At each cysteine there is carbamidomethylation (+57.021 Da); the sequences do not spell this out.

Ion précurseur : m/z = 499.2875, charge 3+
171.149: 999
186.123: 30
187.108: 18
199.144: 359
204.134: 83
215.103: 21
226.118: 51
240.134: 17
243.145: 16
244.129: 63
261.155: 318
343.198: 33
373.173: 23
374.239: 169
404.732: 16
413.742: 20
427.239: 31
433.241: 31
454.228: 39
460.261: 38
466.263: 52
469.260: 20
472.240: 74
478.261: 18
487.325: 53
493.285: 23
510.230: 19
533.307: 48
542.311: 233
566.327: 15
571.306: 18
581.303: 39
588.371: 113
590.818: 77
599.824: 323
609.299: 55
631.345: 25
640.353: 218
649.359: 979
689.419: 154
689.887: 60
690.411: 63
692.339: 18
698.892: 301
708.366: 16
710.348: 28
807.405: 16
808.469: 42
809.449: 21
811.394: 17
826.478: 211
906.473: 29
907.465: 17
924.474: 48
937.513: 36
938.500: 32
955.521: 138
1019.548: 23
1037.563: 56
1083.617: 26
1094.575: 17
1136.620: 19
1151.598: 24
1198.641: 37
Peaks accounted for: 204.134 [y2 +GK], 261.155 [y3 +G], 374.239 [y4 +I], 487.325 [y5 +I], 588.371 [y6 +T], 689.419 [y7 +T], 826.478 [y8 +H], 413.742 [y8++], 955.521 [y9 +E], 478.261 [y9++], 1083.617 [y10 +K], 542.311 [y10++], 1198.641 [y11 +D], 599.824 [y11++], 649.359 [y12++ +V], 433.241 [y12+++], 698.892 [y13++ +V], 466.263 [y13+++], 199.144 [b2 +VV], 186.123 [y2-H2O], 187.108 [y2-NH3], 243.145 [y3-H2O], 244.129 [y3-NH3], 808.469 [y8-H2O], 809.449 [y8-NH3], 937.513 [y9-H2O], 938.500 [y9-NH3], 469.260 [y9-H2O++], 533.307 [y10-H2O++], 590.818 [y11-H2O++], 640.353 [y12-H2O++], 689.887 [y13-H2O++], 171.149 [a2], 493.285 [parent-H2O+++], 215.103 [int(VD)], 343.198 [int(VDK)], 373.173 [int(DKE)], 472.240 [int(VDKE)], 510.230 [int(DKEH)]
Best candidate: VVVDKEHTTIIGGK [99%]
Mods: none | Chemical formula: C66H114N18O21 | Monoisotopic mass: 1494.8406 Da | Cleavages seen: 12 of 13 | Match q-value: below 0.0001 | Protein: Chaperonin GroEL (groEL, O67943) | Location: 323-336

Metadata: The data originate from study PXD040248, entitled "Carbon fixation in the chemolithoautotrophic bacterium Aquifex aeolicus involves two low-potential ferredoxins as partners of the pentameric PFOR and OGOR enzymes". The analysed material came from Aquifex aeolicus. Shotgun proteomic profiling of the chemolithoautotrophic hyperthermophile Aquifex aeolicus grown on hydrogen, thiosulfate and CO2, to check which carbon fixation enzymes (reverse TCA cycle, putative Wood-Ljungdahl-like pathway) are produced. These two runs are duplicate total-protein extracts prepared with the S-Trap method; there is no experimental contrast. Sample details: strain: VF5; material: cells; medium: SME mineral medium with thiosulfate under H2/CO2; time: late exponential phase; extract: total protein extract (5% SDS), S-Trap digestion. Digestion: trypsin. Fragmentation: HCD; instrument: Q Exactive.